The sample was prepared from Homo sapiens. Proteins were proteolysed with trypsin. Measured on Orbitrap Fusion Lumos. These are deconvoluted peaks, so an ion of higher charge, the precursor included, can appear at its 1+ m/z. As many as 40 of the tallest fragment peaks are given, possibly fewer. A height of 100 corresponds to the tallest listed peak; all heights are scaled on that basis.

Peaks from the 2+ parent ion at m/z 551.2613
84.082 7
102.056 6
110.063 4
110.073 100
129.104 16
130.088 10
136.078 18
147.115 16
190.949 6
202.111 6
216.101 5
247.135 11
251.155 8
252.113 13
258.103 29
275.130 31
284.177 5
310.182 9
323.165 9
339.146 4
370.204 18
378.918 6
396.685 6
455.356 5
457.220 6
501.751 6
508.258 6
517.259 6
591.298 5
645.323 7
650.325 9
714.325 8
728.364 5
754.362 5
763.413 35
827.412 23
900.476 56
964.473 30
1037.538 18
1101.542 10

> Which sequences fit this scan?
HHLEQM(+15.99)YK 99%

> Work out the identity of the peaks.
84.082,imm(K-NH3)
102.056,imm(E)
110.073,imm(H)
129.104,y1-H2O
130.088,y1-NH3
136.078,imm(Y)
147.115,y1
247.135,a2
251.155,internal HL
275.130,b2
310.182,y2
323.165,b5 2+
370.204,b3-H2O
396.685,b6 2+
457.220,y3
508.258,internal HLEQ
517.259,b4
645.323,b5
650.325,y5-CH4SO
714.325,y5
728.364,b6-CH4SO
763.413,y6-CH4SO
827.412,y6
900.476,y7-CH4SO
964.473,y7
1101.542,precursor

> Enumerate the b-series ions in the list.
b2, b4, b5 and b6.

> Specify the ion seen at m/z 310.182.
Identity of m/z 310.182: y2 - the last 2 residues (YK), charge 1+.